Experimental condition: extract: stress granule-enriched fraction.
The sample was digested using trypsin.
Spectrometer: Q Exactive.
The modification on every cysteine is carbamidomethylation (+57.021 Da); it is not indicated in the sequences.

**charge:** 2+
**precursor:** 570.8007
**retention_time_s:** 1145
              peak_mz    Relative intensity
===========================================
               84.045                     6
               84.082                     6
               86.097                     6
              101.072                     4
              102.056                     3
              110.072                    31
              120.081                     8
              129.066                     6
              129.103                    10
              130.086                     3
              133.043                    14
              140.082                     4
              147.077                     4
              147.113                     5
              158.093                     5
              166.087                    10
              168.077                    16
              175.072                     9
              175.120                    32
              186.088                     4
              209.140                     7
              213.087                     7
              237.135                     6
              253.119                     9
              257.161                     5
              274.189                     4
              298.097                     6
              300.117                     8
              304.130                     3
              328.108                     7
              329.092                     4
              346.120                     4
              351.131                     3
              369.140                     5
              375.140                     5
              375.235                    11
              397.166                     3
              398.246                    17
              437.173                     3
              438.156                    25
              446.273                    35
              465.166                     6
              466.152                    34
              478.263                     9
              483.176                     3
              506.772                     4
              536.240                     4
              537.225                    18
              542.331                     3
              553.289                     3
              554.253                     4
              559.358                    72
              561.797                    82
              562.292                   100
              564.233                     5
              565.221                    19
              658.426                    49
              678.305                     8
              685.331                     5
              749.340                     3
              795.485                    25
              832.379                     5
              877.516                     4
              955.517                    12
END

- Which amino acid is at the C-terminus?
  Arginine [R].

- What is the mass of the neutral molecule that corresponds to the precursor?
  Applying (m/z − 1.00728) × 2 yields 1139.587 Da.

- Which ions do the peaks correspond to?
  175.120 (y1), 274.189 (y2), 375.235 (y3), 446.273 (y4), 559.358 (y5), 658.426 (y6), 795.485 (y7), 398.246 (y7(2+)), 955.517 (y8), 478.263 (y8(2+)), 506.772 (y9(2+)), 186.088 (b2), 346.120 (b3), 483.176 (b4), 257.161 (y2-NH3), 542.331 (y5-NH3), 168.077 (b2-H2O), 328.108 (b3-H2O), 329.092 (b3-NH3), 465.166 (b4-H2O), 466.152 (b4-NH3), 564.233 (b5-H2O), 565.221 (b5-NH3), 678.305 (b6-NH3), 749.340 (b7-NH3), 101.072 (a1), 158.093 (a2), 561.797 (precursor-H2O(2+)), 562.292 (precursor-NH3(2+)), 209.140 (int(HV-CO)), 237.135 (int(HV)), 298.097 (int(CH)), 397.166 (int(CHV)), 84.045 (immonium Q-NH3), 86.097 (immonium L/I), 110.072 (immonium H), 133.043 (immonium C(cam))

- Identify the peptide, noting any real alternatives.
  #1 QGCHVIATVR (0.99)

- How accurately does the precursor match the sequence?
  The error is -0.1 ppm relative to the theoretical m/z of 570.8008.

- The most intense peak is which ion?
  The peak at m/z 562.292 is precursor-NH3(2+): the whole peptide after loss of ammonia.

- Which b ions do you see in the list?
  b2, b3 and b4.

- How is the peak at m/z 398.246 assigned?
  The ion at m/z 398.246 is y7(2+), corresponding to the last 7 residues (HVIATVR), charge 2+.